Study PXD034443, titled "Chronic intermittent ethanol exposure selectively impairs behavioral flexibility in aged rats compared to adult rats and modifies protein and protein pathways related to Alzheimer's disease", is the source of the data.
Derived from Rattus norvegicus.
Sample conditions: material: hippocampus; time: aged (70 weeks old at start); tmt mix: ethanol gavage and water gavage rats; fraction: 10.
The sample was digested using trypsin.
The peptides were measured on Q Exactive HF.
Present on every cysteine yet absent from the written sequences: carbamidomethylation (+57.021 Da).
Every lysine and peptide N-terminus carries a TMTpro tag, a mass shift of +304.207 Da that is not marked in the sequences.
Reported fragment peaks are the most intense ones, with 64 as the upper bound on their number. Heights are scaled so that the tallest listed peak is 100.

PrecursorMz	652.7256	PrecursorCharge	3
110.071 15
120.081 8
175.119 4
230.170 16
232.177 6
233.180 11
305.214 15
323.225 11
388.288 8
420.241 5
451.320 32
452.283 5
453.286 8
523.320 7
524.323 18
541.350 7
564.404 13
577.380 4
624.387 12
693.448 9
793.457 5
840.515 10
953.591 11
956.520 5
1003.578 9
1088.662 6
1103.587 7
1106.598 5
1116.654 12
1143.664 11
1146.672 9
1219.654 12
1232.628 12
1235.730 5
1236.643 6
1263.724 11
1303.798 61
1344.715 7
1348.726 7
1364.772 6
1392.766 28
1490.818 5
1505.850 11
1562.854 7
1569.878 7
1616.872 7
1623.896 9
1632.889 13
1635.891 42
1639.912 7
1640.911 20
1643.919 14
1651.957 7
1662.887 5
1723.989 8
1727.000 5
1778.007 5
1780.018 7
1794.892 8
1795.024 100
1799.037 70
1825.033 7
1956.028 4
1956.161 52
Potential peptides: {"KSEYFELK": 0.99}
Modified residues: only the fixed ones
Error: +0.0 ppm
Explained intensity: 28%
Species: Rattus norvegicus
Order not fixed by the main ion series: S2-E3
Fragment annotation:
  120.081 imm F
  305.214 tag ion
  451.320 y1
  564.404 y2
  693.448 y3
  840.515 y4
  953.591 b3
  1003.578 y5
  1088.662 a4
  1116.654 b4
  1219.654 y7
  1235.730 a5
  1263.724 b5
  1364.772 a6
  1392.766 b6
  1505.850 b7
  1956.161 prec